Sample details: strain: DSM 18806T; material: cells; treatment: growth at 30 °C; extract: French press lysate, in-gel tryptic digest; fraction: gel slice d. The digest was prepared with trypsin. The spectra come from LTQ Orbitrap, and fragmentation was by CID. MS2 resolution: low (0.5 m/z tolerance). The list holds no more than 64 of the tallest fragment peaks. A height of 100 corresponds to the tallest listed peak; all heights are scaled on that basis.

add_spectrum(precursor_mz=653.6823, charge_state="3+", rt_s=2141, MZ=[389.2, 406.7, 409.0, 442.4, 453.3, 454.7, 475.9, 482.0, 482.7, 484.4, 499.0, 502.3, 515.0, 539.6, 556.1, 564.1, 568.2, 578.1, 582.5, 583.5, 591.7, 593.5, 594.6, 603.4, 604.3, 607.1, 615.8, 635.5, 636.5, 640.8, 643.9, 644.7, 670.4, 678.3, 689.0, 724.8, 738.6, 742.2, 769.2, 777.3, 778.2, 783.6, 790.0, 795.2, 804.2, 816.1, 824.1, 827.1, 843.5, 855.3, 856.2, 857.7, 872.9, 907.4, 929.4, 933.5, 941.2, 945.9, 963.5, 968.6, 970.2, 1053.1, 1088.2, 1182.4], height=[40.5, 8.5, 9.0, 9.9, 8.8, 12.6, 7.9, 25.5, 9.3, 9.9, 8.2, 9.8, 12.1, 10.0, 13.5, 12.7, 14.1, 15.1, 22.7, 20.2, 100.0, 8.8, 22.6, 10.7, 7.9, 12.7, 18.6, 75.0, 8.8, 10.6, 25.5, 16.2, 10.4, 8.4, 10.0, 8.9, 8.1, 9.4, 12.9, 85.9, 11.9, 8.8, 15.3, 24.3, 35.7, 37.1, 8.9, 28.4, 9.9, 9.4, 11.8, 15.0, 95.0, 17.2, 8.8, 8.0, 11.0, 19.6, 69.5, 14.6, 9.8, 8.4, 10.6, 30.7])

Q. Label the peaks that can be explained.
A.
- y7^2, 389.2
- b8^2, 442.4
- b9^2, 499.0
- y11^2 or y16^3, 582.5
- b11^2, 591.7
- y7, 777.3
- y7 isotope, 778.2
- y15^2, 816.1
- y16^2, 872.9
- y17^2, 929.4
- y9, 963.5
- b11, 1182.4

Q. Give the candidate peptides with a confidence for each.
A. TLIIKLNSIGEPDSDGMR, probability 99%

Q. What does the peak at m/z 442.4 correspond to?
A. You are looking at b8^2 at m/z 442.4, which corresponds to the first 8 residues (TLIIKLNS), charge 2+.

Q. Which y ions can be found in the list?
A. y7, y9, y15, y16 and y17.

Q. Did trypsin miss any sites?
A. Yes; the enzyme missed 1, after K5.